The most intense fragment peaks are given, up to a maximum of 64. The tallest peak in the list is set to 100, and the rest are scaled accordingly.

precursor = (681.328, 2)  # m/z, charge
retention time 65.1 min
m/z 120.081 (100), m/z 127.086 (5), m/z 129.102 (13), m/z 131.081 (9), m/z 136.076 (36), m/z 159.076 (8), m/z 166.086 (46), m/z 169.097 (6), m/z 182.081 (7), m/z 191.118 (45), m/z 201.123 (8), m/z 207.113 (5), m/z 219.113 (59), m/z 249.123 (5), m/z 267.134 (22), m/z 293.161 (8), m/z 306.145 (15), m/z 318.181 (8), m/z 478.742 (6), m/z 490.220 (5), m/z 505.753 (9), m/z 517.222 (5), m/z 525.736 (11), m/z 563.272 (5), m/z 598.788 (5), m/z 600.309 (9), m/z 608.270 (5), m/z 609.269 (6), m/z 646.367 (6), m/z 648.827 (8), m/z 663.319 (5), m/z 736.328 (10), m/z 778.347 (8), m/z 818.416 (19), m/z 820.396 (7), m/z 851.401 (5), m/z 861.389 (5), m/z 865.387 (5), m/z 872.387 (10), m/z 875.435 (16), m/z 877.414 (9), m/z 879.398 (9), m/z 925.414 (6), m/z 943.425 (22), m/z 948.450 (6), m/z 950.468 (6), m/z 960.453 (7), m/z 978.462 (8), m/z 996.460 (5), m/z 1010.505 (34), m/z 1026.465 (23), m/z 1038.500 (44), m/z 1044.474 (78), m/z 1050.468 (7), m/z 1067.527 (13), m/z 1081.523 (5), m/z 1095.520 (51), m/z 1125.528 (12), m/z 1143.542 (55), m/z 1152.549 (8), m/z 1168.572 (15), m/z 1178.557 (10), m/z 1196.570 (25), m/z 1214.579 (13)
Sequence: FAVTARGDGYGTF
ID confidence: very strong
Modifications: none
Monoisotopic mass: 1360.6412 Da
Bond coverage: 11 of 12
Organism: Homo sapiens
Precursor neutral mass: 1360.641 Da
Stretches of unproven order: G7-D8
Interpreted peaks: 120.081 (Imm-F) | 131.081 (int(GT-CO)) | 136.076 (Imm-Y) | 159.076 (int(GT)) | 166.086 (y1) | 191.118 (a2) | 201.123 (int(VT)) | 219.113 (b2) | 249.123 (y2-H2O) | 267.134 (y2) | 306.145 (y3-H2O) | 318.181 (b3) | 563.272 (y11-H2O^2+) | 598.788 (b12^2+) | 646.367 (b6) | 818.416 (b8) | 872.387 (y8) | 875.435 (b9) | 925.414 (y9-H2O) | 943.425 (y9) | 1010.505 (a10) | 1026.465 (y10-H2O) | 1038.500 (b10) | 1044.474 (y10) | 1067.527 (a11) | 1095.520 (b11) | 1125.528 (y11-H2O) | 1143.542 (y11) | 1168.572 (a12) | 1178.557 (b12-H2O) | 1196.570 (b12) | 1214.579 (y12)

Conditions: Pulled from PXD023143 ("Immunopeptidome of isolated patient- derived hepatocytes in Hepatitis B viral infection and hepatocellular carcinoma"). Organism(s): Homo sapiens. Conditions of this sample: extract: HLA-I bound peptides (immunoprecipitation). The spectra come from peptides that were not subjected to protease digestion. Instrument = Orbitrap Fusion Lumos; fragmentation = HCD.